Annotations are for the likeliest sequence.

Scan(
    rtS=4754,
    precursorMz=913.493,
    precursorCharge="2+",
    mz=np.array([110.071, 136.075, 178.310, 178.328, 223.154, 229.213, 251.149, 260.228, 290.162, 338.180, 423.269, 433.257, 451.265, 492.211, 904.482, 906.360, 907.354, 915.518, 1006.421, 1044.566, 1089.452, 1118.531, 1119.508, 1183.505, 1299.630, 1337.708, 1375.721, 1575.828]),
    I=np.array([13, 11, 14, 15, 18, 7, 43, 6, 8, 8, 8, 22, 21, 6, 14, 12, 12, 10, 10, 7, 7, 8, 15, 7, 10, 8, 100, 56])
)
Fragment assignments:
110.071 → immonium H
136.075 → immonium Y
223.154 → a2+
251.149 → b2+
338.180 → b3+
423.269 → a4+
433.257 → b4-H2O+
451.265 → b4+
904.482 → parent-H2O++
915.518 → y9+
1044.566 → y10+
1337.708 → b12+
1375.721 → y13+
1575.828 → y15+
Proposed peptide: HLSLPAYEALIETAAAR
Confidence in the match: high
Lower-ranked matches: none
Modifications: none
Calculated monoisotopic mass: 1824.9734 Da
Explained intensity: 71%
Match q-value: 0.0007
Precursor neutral mass: 1824.971 Da
Stretches of unproven order: H1-L2, P5-Y7, A9-E12, T13-R17

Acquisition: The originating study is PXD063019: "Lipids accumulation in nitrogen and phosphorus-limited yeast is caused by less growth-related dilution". Organisms in this study: Yarrowia lipolytica and Rhodotorula toruloides. The enzyme used for digestion was trypsin. Fragmented by HCD.